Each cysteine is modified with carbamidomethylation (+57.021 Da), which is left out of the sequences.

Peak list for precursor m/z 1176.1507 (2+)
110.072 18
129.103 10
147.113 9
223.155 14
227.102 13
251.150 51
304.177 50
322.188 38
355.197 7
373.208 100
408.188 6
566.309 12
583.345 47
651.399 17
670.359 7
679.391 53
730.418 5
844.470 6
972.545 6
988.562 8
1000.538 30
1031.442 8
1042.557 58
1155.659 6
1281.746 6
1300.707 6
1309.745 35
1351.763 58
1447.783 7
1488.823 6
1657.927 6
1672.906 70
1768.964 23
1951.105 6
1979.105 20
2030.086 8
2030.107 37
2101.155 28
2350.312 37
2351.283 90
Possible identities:
* HLAPFLPSHPVIPTGGFPLPEK	99%
Modifications: none
Calculated monoisotopic mass: 2350.2838 Da
Bond coverage: 11 of 21
Protein match: Glycine cleavage system P protein (LOC100845191, I1HQW3)
Fragment annotation:
110.072 18 imm H
129.103 10 y1-18
147.113 9 y1
223.155 14 a2
227.102 13 internal PE
251.150 51 b2
304.177 50 b3-18
322.188 38 b3
355.197 7 y3-18
373.208 100 y3
408.188 6 unassigned
566.309 12 b5
583.345 47 y5
651.399 17 a6
670.359 7 unassigned
679.391 53 b6
730.418 5 y6
844.470 6 unassigned
972.545 6 a9
988.562 8 unassigned
1000.538 30 b9
1031.442 8 unassigned
1042.557 58 y10
1155.659 6 unassigned
1281.746 6 a12
1300.707 6 unassigned
1309.745 35 b12
1351.763 58 y13
1447.783 7 unassigned
1488.823 6 y14
1657.927 6 unassigned
1672.906 70 y16
1768.964 23 b17
1951.105 6 a19
1979.105 20 b19
2030.086 8 unassigned
2030.107 37 y19
2101.155 28 y20
2350.312 37 unassigned
2351.283 90 parent

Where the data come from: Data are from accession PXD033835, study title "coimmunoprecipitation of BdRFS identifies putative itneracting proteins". Sample organism: Brachypodium distachyon. Sample details: material: leaf; health: healthy; extract: co-immunoprecipitation eluate, in-gel trypsin digest. Peptides were produced with trypsin as the protease. Measured on Q Exactive HF. The software merged each recognised isotope cluster into one peak at charge 1.